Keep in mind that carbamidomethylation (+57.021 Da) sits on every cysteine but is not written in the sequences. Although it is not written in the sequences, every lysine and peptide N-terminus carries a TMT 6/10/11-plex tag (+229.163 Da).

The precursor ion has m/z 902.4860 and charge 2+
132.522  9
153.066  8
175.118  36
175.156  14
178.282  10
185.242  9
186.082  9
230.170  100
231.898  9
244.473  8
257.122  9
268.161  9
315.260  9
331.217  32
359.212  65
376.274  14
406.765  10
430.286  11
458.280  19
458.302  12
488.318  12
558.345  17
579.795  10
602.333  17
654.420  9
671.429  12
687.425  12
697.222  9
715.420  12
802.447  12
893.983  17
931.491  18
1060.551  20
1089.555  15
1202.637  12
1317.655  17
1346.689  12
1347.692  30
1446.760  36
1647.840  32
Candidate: EVGSISEQQELTVR (high, 99%)
Formula: C73[13C]4H131N20[15N]O28; Calculated monoisotopic mass: 1802.9577 Da; Precursor error: -0.1 ppm; Share of listed intensity explained: 53%; Source protein: Golgin subfamily A member 4 (Golga4, Q91VW5); Location: 755-768; Precursor neutral mass: 1802.957 Da
Peaks accounted for: 175.118 y1 | 488.318 y4 | 1089.555 y9 | 1202.637 y10 | 1346.689 y12 | 359.212 b1 | 458.280 b2 | 602.333 b4 | 715.420 b5 | 802.447 b6 | 931.491 b7 | 331.217 a1 | 430.286 a2 | 687.425 a5 | 230.170 cleaved tag

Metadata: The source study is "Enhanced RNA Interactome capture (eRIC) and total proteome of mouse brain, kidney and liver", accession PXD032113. Sample source (organism): Mus musculus. Experimental condition: strain: C57BL/6J; genotype: wild type. Peptides were produced with trypsin as the protease. MS/MS acquired on Orbitrap Fusion Lumos.